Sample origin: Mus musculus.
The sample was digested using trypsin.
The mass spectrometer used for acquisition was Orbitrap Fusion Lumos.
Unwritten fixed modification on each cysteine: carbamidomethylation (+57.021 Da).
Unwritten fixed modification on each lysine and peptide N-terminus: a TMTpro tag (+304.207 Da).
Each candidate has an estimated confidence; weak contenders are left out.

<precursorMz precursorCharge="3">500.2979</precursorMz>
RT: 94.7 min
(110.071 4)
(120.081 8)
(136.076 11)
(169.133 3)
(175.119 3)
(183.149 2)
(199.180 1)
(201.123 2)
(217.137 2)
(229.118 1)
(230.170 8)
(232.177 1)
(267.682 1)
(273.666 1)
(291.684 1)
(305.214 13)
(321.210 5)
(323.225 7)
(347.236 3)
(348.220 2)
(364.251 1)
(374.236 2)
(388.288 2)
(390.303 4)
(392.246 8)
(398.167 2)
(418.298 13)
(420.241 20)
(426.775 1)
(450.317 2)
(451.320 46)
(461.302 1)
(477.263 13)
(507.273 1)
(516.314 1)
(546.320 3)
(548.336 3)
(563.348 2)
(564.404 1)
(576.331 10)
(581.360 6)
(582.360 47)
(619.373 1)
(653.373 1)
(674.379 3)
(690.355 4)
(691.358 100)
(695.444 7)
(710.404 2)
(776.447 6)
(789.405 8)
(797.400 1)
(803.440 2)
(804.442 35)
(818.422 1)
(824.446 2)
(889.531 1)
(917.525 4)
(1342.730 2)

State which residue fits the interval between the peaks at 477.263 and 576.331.
Gap of 99.068 observed, consistent with residue mass 99.068 for valine (V).

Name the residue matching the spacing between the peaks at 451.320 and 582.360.
gap=131.040; residue=methionine (M); residue mass=131.040

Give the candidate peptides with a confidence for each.
N(deam)GVDLLMK
How sure: near certain
Also possible: -

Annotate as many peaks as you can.
y1 451.320 | y2 582.360 | y2²⁺ 291.684 | y3 695.444 | b1 420.241 | b2 477.263 | b3 576.331 | b4 691.358 | b5 804.442 | b6 917.525 | a1 392.246 | a3 548.336 | a5 776.447 | a6 889.531 | int. DL-CO 201.123 | int. DL 229.118 | intact tag 305.214